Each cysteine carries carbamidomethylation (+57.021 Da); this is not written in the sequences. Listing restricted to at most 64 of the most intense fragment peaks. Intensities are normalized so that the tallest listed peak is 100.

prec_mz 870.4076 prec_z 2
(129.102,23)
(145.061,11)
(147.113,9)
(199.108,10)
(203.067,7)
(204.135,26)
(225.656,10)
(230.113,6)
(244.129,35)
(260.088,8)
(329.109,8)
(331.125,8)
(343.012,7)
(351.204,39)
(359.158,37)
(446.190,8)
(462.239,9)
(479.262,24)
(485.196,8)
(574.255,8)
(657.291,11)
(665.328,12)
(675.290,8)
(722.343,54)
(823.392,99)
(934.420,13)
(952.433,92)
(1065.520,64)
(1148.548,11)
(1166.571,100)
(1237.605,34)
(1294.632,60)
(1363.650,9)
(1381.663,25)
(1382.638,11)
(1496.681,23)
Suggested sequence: SGVDSGATLETGGEQFGK, high
Calculated mass: 1738.8010 Da
Mass error: -0.2 ppm
Taxon: Solanum lycopersicum
Precursor neutral mass: 1738.801 Da
Order taken from the database: S1-G2, G13-E14
Interpreted peaks: {"129.102": "y1-H2O", "145.061": "b2", "147.113": "y1", "203.067": "int(DS)", "204.135": "y2", "230.113": "int(GAT)", "244.129": "b3", "260.088": "int(DSG)", "331.125": "int(DSGA)", "351.204": "y3", "359.158": "b4", "446.190": "b5", "462.239": "y4-NH3", "479.262": "y4", "485.196": "b6-H2O", "574.255": "b7", "657.291": "b8-H2O", "665.328": "y6", "675.290": "b8", "722.343": "y7", "823.392": "y8", "934.420": "y9-H2O", "952.433": "y9", "1065.520": "y10", "1148.548": "y11-H2O", "1166.571": "y11", "1237.605": "y12", "1294.632": "y13", "1363.650": "y14-H2O", "1381.663": "y14", "1496.681": "y15"}

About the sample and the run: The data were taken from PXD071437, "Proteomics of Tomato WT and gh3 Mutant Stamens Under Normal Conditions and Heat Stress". This sample is of Solanum lycopersicum origin. Digestion: trypsin. The experiment used Q Exactive as its mass spectrometer.